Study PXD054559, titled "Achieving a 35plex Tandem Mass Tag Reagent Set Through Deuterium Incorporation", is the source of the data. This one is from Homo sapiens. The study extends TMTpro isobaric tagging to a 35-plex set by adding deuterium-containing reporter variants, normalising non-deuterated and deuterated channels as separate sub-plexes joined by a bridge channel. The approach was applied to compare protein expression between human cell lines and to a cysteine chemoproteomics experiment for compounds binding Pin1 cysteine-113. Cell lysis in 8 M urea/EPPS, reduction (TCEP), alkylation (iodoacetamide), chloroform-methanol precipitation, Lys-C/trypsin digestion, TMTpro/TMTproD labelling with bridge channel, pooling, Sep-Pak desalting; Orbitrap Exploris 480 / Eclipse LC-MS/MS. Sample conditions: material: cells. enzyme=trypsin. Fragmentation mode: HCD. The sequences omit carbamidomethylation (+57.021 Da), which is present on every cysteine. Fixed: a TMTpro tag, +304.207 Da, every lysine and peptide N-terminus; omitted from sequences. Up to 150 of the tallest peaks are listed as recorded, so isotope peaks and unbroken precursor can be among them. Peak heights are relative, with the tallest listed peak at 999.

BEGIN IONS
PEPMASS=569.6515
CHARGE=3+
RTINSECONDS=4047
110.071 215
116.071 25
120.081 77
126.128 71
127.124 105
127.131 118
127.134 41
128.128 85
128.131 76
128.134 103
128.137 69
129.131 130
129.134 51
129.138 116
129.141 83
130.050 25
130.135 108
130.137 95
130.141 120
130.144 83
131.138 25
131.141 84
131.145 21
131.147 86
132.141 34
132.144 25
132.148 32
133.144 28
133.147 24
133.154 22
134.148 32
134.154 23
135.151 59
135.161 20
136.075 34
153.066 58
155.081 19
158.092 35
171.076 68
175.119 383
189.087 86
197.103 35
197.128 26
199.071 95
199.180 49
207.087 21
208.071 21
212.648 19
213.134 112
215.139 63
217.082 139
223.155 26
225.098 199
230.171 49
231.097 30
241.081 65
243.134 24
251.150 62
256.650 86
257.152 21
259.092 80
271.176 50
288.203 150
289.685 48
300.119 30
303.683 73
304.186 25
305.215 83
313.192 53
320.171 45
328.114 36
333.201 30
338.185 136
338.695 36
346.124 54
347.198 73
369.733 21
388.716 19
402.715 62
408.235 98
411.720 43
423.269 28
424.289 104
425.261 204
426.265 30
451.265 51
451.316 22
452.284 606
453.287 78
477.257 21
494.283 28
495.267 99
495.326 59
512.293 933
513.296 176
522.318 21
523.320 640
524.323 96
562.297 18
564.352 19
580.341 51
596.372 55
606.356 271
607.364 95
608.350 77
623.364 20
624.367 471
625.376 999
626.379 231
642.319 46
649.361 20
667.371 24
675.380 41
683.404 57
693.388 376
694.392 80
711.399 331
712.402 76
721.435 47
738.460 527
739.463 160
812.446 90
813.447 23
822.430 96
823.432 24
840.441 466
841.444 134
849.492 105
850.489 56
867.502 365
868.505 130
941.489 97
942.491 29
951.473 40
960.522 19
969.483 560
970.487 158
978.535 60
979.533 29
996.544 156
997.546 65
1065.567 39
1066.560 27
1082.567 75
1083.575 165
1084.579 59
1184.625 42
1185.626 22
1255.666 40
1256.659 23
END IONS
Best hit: FATSEELLSHLR
Posterior probability: 99%
Other possibilities: none
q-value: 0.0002 | Order not shown by the fragments: none
Annotated peaks:
ion	m/z
imm. H	110.07
imm. F	120.08
reporter ion	126.13
reporter ion	127.12
reporter ion	127.13
reporter ion	127.13
reporter ion	128.13
reporter ion	128.13
reporter ion	128.13
reporter ion	128.14
reporter ion	129.13
reporter ion	129.13
reporter ion	129.14
reporter ion	129.14
reporter ion	130.14
reporter ion	130.14
reporter ion	130.14
reporter ion	130.14
reporter ion	131.14
reporter ion	131.14
reporter ion	131.15
reporter ion	131.15
reporter ion	132.14
reporter ion	132.14
reporter ion	132.15
reporter ion	133.14
reporter ion	133.15
reporter ion	133.15
reporter ion	134.15
reporter ion	134.15
reporter ion	135.15
reporter ion	135.16
y1-NH3	158.09
int TS-H2O	171.08
y1	175.12
int TS	189.09
int SH-CO	197.10
int SE-H2O	199.07
int SH-H2O	207.09
y3++	213.13
int EL-CO	215.14
int SE	217.08
int HL-CO	223.16
int SH	225.10
int EE-CO	231.10
int EE-H2O	241.08
int EL	243.13
int HL	251.15
y4++	256.65
y4++ isotope	257.15
int EE	259.09
y2-NH3	271.18
y2	288.20
tag ion	305.22
y5++	313.19
int SEE-H2O	328.11
int SEE	346.12
y6++	369.73
y3-NH3	408.24
a1	424.29
y3	425.26
y3 isotope	426.27
int LLSH	451.27
b1	452.28
b1 isotope	453.29
y4-H2O	494.28
y4-NH3	495.27
a2	495.33
y4	512.29
y4 isotope	513.30
b2	523.32
b2 isotope	524.32
a3	596.37
b3-H2O	606.36
b3-H2O isotope	607.36
y5-NH3	608.35
b3	624.37
y5	625.38
y5 isotope	626.38
a4	683.40
b4-H2O	693.39
b4-H2O isotope	694.39
b4	711.40
b4 isotope	712.40
y6-NH3	721.44
y6	738.46
y6 isotope	739.46
a5	812.45
a5 isotope	813.45
b5-H2O	822.43
b5-H2O isotope	823.43
b5	840.44
b5 isotope	841.44
y7-H2O	849.49
y7-H2O isotope	850.49
y7	867.50
y7 isotope	868.51
a6	941.49
a6 isotope	942.49
b6-H2O	951.47
b6	969.48
b6 isotope	970.49
y8-H2O	978.54
y8-H2O isotope	979.53
y8	996.54
y8 isotope	997.55
y9-H2O	1065.57
b7	1082.57
y9	1083.58
y9 isotope	1084.58
y10	1184.63
y10 isotope	1185.63
y11	1255.67
y11 isotope	1256.66